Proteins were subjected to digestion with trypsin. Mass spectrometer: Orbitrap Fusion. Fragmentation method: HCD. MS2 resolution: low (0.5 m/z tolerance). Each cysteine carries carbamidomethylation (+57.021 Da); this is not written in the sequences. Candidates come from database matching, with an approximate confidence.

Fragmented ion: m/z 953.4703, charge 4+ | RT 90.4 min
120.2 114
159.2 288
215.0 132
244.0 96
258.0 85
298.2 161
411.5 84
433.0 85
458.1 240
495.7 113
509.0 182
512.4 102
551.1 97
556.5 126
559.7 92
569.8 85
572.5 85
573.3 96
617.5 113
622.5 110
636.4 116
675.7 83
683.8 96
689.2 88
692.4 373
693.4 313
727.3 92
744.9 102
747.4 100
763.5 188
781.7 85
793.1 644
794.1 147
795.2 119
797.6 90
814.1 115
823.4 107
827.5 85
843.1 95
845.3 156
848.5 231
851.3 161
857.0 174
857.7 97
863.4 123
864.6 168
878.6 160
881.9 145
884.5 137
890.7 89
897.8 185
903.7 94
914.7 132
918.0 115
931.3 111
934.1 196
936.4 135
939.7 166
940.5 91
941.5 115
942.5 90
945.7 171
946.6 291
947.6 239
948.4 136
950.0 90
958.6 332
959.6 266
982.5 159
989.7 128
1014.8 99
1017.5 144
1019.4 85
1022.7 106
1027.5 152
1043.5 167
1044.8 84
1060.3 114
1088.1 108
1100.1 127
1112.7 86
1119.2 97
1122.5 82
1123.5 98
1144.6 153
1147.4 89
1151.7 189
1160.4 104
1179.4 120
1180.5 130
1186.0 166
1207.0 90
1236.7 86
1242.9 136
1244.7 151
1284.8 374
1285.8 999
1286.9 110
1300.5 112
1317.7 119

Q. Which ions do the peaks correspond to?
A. 1284.8 is y23^2, 692.4 is y6, 958.6 is b9, 763.5 is y7, 864.6 is y8, 845.3 is b8, 1144.6 is b10, 120.2 is F immonium, 622.5 is b11^2, 512.4 is b5

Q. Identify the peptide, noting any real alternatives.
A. TGHDTADFIWVPDYDDLRGPNVFTTLTAPHPVSR
P(correct): 99%